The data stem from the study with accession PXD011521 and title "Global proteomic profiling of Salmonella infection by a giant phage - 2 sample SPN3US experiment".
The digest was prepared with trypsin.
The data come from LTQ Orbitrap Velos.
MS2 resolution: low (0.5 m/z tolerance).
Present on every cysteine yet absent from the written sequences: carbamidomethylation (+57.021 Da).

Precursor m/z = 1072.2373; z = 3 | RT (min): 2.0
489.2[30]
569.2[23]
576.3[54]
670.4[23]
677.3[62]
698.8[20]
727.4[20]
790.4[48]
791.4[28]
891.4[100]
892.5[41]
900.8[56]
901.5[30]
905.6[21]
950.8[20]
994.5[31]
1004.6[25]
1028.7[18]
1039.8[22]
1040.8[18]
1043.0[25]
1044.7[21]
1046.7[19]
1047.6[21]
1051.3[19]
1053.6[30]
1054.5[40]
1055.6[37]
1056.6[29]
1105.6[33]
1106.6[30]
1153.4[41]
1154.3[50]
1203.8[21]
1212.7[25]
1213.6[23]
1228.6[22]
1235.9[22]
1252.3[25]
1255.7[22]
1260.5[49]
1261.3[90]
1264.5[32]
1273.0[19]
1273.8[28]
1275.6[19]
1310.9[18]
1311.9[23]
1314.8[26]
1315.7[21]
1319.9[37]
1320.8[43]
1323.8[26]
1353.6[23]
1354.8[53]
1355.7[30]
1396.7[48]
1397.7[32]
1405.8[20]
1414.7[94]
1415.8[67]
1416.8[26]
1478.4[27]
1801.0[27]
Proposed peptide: LDVAGITGPVAAYSVPAN[Deamidated]IGELTLTLTSEVNK (prob. 30%)
Interpreted peaks:
- 489.2: y4
- 569.2: b6
- 576.3: y5
- 670.4: b7
- 677.3: y6
- 727.4: b8
- 790.4: y7
- 791.4: y7 M+1
- 891.4: y8
- 892.5: y8 M+1
- 900.8: y17^2
- 950.8: y18^2
- 994.5: b11
- 1004.6: y9
- 1046.7: b22-H2O^2
- 1047.6: b12-H2O
- 1105.6: y10
- 1228.6: b13
- 1235.9: y24-H2O^2
- 1273.0: y25^2
- 1314.8: y26-H2O^2
- 1323.8: y26^2
- 1354.8: b28-H2O^2
- 1396.7: b15-H2O
- 1397.7: b15-H2O M+1
- 1414.7: b15
- 1415.8: b15 M+1
- 1801.0: y17